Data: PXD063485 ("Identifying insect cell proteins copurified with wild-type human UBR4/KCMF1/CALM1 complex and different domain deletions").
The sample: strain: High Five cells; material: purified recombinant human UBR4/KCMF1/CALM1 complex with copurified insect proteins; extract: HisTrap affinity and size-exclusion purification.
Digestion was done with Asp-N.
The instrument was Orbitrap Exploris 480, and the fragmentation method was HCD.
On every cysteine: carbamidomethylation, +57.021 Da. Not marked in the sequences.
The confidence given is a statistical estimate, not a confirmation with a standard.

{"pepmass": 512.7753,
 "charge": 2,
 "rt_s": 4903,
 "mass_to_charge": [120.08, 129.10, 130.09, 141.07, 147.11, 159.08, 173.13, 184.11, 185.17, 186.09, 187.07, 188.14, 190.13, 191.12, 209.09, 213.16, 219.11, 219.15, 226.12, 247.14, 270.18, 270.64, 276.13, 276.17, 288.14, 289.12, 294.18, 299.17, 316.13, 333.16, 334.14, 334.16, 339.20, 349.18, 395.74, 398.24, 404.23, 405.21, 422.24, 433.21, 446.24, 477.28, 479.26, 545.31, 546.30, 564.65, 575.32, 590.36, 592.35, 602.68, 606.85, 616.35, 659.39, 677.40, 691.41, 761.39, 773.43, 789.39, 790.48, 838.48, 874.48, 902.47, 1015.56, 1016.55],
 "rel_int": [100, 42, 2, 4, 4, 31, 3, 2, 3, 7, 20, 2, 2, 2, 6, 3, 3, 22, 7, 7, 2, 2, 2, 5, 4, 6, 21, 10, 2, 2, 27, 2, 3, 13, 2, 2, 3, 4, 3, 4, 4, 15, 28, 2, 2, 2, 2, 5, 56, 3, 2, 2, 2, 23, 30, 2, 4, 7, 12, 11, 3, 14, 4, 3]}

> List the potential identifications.
DAFVLGQFK (0.99)

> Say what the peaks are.
| m/z | ion |
|---|---|
| 120.08 | imm F |
| 129.10 | y1-H2O |
| 130.09 | y1-NH3 |
| 147.11 | y1 |
| 159.08 | a2 |
| 185.17 | VL-CO internal |
| 186.09 | GQ internal |
| 187.07 | b2 |
| 191.12 | AF-CO internal |
| 213.16 | VL internal |
| 219.11 | AF internal |
| 219.15 | FV-CO internal |
| 247.14 | FV internal |
| 270.18 | VLG internal |
| 276.13 | QF internal |
| 276.17 | y2-H2O |
| 294.18 | y2 |
| 299.17 | LGQ internal |
| 316.13 | b3-H2O |
| 333.16 | GQF internal |
| 334.14 | b3 |
| 398.24 | VLGQ internal |
| 404.23 | y3-H2O |
| 405.21 | y3-NH3 |
| 422.24 | y3 |
| 433.21 | b4 |
| 446.24 | LGQF internal |
| 479.26 | y4 |
| 575.32 | y5-NH3 |
| 592.35 | y5 |
| 691.41 | y6 |
| 838.48 | y7 |

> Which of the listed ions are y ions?
y1, y2, y3, y4, y5, y6 and y7.

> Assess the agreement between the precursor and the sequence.
Calculated m/z 512.7767 implies an error of -2.8 ppm.